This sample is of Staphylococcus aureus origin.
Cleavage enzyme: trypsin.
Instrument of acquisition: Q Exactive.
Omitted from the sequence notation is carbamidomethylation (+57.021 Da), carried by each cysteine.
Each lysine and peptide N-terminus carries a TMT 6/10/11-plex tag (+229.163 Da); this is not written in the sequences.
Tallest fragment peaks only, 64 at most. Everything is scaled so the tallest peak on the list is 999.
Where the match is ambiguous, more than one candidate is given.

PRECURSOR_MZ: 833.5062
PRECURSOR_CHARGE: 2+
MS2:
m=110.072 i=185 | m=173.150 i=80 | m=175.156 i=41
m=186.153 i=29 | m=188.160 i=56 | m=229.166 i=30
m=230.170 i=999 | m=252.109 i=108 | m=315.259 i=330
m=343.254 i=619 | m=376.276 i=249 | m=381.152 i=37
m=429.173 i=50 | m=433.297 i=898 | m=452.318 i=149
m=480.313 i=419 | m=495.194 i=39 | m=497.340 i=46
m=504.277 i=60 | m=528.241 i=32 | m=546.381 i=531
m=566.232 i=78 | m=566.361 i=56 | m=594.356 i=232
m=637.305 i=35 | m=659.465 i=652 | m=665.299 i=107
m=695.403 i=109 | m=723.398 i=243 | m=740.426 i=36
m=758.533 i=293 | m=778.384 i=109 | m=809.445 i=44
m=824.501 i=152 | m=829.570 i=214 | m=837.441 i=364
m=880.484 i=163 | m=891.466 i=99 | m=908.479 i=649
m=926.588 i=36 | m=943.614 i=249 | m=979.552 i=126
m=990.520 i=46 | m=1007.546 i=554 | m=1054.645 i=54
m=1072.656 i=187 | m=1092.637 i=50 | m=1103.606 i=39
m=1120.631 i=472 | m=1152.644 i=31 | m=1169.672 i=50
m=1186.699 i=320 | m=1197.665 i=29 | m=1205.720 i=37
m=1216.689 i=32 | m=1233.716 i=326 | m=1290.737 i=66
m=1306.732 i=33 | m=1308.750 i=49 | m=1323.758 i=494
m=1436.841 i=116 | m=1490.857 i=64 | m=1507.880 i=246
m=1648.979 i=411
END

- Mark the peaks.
  y1 376.276, y2 433.297, y3 546.381, y4 659.465, y5 758.533, y6 829.570, y7 943.614, y8 1072.656, y9 1186.699, y10 1323.758, b1 343.254, b2 480.313, b3 594.356, b4 723.398, b5 837.441, b6 908.479, b7 1007.546, b7++ 504.277, b8 1120.631, b9 1233.716, b10 1290.737, y7-NH3 926.588, y8-H2O 1054.645, y9-NH3 1169.672, y10-NH3 1306.732, b7-NH3 990.520, b8-NH3 1103.606, b9-NH3 1216.689, a1 315.259, a2 452.318, a3 566.361, a4 695.403, a5 809.445, a6 880.484, a7 979.552, a8 1092.637, a9 1205.720, p-H2O++ 824.501, internal HN 252.109, internal HNE 381.152, internal NENA 429.173, internal HNEN 495.194, immonium H 110.072, intact tag 230.170

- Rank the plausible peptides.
  LHNENAVLIGK (prob. 99%)

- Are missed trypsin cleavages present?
  No site was missed.